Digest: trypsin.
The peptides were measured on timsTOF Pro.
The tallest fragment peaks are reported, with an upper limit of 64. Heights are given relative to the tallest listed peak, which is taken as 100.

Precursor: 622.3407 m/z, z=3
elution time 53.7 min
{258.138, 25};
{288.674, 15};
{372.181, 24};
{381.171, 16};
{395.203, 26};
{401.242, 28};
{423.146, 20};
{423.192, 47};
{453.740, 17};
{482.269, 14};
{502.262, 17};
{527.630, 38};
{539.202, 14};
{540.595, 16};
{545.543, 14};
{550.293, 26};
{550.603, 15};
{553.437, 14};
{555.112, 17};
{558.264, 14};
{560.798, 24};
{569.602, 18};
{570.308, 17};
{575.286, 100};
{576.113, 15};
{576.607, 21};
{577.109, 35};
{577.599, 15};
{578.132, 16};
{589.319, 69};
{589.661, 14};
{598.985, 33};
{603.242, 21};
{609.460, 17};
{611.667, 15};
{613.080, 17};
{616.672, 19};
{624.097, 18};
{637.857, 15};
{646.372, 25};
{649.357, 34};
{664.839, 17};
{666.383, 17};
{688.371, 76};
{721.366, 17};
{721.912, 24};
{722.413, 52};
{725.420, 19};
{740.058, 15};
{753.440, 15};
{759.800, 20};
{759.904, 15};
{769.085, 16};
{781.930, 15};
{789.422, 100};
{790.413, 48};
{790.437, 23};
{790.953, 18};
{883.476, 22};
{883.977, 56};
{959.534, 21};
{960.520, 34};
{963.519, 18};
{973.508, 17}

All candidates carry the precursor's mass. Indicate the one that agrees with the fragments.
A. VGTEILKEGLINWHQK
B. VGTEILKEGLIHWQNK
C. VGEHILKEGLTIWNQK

Answer: C
Tally of matched b and y ions: 1 for A, 2 for B and 11 for C.

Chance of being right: 99%
Peaks accounted for: 258.14 -> a3 | 372.18 -> y3-NH3 | 395.20 -> a4 | 423.19 -> b4 | 482.27 -> b9²⁺ | 558.26 -> y4-NH3 | 575.29 -> y4 | 589.32 -> b11²⁺ | 616.67 -> prec-NH3³⁺ | 649.36 -> b6 | 688.37 -> y5 | 721.91 -> y12²⁺ | 781.93 -> y13-NH3²⁺ | 789.42 -> y6 | 790.44 -> y13²⁺ | 883.48 -> y15²⁺ | 959.53 -> y8 | 963.52 -> b9